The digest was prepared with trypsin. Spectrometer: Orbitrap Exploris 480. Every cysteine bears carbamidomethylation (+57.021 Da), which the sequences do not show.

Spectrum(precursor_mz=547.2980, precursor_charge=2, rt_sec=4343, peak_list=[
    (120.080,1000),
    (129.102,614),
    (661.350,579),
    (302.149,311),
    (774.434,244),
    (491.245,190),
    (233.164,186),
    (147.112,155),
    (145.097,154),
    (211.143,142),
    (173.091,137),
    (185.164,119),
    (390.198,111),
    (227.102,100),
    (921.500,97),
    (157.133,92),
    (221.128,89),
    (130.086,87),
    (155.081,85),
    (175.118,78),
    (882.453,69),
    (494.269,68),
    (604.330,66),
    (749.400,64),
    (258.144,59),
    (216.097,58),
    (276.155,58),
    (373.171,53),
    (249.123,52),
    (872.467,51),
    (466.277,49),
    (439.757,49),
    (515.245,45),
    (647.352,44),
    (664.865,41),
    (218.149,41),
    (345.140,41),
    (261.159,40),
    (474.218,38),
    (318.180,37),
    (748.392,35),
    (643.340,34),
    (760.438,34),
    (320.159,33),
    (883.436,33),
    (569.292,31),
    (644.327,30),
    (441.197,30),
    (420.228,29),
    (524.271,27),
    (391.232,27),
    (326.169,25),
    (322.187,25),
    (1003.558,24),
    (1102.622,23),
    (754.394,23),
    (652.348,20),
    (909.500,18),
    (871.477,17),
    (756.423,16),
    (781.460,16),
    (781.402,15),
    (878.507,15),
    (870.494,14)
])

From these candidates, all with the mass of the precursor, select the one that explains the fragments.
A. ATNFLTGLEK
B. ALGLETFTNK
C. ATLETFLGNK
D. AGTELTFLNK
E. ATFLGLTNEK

Choice E (ATFLGLTNEK).

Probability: 99%
Fragment annotation: F immonium 120.080; y1-H2O 129.102; y1-NH3 130.086; a2 145.097; y1 147.112; b2-H2O 155.081; b2 173.091; internal TN 216.097; internal TF-CO 221.128; internal FL-CO 233.164; internal TF 249.123; y2-H2O 258.144; internal FL 261.159; y2 276.155; b3-H2O 302.149; internal FLG 318.180; b3 320.159; internal TNE 345.140; y3-NH3 373.171; y3 390.198; y4-NH3 474.218; y4 491.245; y5 604.330; y6-H2O 643.340; y6-NH3 644.327; y6 661.350; y7-H2O 756.423; y7 774.434; y8 921.500
Probable co-eluting peptide: ALKPEVDKLNIMAAK/3 at m/z 547.65, with y2 218.149; y4 420.228; y6 647.352; y7 760.438; y9 1003.558; y10 1102.622